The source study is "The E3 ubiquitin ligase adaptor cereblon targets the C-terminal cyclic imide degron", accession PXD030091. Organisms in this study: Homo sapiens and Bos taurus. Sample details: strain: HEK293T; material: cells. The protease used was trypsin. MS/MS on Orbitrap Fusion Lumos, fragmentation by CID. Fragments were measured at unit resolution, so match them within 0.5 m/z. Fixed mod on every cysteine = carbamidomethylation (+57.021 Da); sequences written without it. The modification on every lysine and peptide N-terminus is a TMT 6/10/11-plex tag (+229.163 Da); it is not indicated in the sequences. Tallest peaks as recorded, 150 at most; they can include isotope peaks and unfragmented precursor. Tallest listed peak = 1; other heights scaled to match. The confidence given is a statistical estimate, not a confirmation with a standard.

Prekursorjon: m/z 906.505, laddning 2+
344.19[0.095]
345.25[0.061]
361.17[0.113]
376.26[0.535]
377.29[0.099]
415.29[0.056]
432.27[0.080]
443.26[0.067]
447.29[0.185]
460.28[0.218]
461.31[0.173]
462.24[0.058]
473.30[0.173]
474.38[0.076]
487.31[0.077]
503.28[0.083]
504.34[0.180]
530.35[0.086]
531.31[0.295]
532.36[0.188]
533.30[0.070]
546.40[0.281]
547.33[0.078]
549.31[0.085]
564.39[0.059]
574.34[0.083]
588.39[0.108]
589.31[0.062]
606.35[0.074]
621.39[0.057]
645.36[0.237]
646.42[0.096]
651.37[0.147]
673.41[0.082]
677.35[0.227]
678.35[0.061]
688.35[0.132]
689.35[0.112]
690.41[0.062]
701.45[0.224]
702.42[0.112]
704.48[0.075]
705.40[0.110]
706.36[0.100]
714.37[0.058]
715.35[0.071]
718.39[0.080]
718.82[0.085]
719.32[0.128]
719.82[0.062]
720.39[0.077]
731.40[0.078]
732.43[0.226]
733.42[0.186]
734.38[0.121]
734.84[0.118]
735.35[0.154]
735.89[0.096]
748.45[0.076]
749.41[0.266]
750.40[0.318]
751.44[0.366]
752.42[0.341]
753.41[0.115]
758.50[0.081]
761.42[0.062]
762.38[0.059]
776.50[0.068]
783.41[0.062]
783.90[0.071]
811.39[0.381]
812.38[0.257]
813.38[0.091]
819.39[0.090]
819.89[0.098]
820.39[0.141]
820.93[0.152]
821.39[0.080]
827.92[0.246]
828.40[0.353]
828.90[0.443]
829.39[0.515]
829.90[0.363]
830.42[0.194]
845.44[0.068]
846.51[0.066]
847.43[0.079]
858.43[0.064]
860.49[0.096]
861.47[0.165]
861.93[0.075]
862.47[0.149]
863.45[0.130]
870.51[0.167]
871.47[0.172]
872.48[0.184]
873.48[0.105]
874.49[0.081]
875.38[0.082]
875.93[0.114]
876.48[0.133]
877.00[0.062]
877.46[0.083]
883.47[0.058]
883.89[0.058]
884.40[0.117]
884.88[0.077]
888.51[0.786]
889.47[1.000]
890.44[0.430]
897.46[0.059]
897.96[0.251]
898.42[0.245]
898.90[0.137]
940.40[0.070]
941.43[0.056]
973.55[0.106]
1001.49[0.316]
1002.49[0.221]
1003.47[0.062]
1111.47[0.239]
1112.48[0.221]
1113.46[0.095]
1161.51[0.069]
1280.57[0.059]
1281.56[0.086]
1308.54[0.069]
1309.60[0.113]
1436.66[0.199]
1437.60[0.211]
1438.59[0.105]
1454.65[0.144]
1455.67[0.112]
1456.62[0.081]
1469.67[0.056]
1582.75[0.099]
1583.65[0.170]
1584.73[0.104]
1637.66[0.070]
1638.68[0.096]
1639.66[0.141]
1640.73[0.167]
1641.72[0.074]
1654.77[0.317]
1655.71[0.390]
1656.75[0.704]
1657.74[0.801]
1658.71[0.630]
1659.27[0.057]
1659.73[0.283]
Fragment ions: y1 +K at 376.26 | y2 +Q at 504.34 | y3 +F at 651.37 | y4 +C at 811.39 | y5 +E at 940.40 | y7 +GN at 1111.47 | y8++ +K at 734.84 | b1 +N at 344.19 | b2 +K at 701.45 | b3 +G at 758.50 | b4 +N at 872.48 | b5 +E at 1001.49 | b6 +C at 1161.51 | b7 +F at 1308.54 | b8 +Q at 1436.66 | y2-NH3 at 487.31 | a2 at 673.41 | parent-H2O++ at 897.46 | y1 isotope at 377.29 | b2 isotope at 702.42 | y4 isotope at 812.38 | b4 isotope at 873.48 | b5 isotope at 1002.49 | b8 isotope at 1437.60
Shortlist:
* NKGNECFQK (0.90)
Calculated monoisotopic mass: 1810.9968 Da; Matched intensity: 17%; Bond coverage: 8 of 8; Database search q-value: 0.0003; Order taken from the database: none